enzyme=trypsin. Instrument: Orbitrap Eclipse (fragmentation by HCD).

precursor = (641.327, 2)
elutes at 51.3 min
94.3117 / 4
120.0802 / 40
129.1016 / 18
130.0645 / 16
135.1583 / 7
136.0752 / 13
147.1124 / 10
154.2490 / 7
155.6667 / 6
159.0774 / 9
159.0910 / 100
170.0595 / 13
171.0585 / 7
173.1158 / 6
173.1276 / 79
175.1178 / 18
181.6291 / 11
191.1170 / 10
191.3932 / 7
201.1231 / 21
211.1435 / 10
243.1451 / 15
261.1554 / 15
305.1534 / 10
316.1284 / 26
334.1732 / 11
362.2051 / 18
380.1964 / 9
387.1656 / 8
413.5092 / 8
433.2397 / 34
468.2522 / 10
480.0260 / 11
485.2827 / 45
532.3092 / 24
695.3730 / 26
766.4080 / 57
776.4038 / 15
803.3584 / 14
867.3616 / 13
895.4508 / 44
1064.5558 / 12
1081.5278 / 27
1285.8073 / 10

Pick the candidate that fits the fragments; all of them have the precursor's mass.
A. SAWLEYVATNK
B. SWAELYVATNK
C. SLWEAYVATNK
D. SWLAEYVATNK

Option C. For the b and y ions, the match counts are 7 for A, 6 for B, 10 for C and 7 for D.

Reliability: 99%
Annotation: {"immonium W": 159.0910, "a2+": 173.1276, "y7+": 766.4080, "y8+": 895.4508, "y4+": 433.2397, "y9+": 1081.5278, "y6+": 695.3730, "internal-WE": 316.1284, "y5+": 532.3092, "b2+": 201.1231, "y3+": 362.2051, "y1-H2O+": 129.1016, "y2-H2O+": 243.1451, "y2+": 261.1554, "immonium Y": 136.0752, "internal-AYV": 334.1732, "y1+": 147.1124, "internal-WEA": 387.1656}